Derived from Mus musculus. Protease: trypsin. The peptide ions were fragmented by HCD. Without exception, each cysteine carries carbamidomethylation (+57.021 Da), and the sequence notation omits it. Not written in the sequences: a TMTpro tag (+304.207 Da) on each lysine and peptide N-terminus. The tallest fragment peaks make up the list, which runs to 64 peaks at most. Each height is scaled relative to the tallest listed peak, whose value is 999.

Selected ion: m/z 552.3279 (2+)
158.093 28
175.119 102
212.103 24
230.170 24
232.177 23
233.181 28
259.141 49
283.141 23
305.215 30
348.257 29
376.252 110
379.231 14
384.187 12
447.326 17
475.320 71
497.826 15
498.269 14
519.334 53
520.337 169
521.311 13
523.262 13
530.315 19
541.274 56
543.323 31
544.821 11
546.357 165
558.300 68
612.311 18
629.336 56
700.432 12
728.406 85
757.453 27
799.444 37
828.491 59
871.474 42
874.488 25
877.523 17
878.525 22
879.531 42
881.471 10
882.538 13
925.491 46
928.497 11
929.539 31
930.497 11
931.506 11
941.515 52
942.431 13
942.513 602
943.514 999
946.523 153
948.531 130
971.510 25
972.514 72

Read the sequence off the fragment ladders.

The precursor sits at m/z 552.3279 with charge 2+, so the neutral mass is 1102.641 Da.

The y ions, taken from the C-terminus, build up from water plus a proton (19.018):
y1 175.119: +156.101 = R
y? 558.300: +383.181 = a gap (residues unknown)
y? 629.336: +71.036 = A
y? 728.406: +99.070 = V
Step from the final y ion to the whole peptide (MH+): 375.24 = A with the terminal +304.21

The b-ion series, read from the N-terminus, with a start of 1.007 (one proton):
b1 376.252: +375.245 = A with the terminal +304.21
b2 475.320: +99.068 = V
b3 546.357: +71.037 = A
b5 700.432: +154.075 = a gap that may be G + P (this step gives no order)
b6 757.453: +57.021 = G
b7 828.491: +71.038 = A
b8 929.539: +101.048 = T
Going from the last b ion to the whole peptide (MH+ minus water): 156.10 = R

Putting the steps together: AVA<154.075>GATR. This is not a full sequence.

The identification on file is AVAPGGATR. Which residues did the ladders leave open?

- PG: calculated 154.074, observed 154.075
The whole peptide comes to 1102.642 Da, against 1102.641 measured.

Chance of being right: 0.99
Fragment assignments: y1 (175.119), y6 (558.300), y7 (629.336), y8 (728.406), b1 (376.252), b2 (475.320), b3 (546.357), b5 (700.432), b6 (757.453), b7 (828.491), b8 (929.539), y1-17 (158.093), y2-17 (259.141), y6-17 (541.274), y7-17 (612.311), a1 (348.257), a2 (447.326), prec-18^2 (543.323), int. PGG (212.103), int. APGG (283.141), int. PGGAT (384.187), cleaved tag (305.215)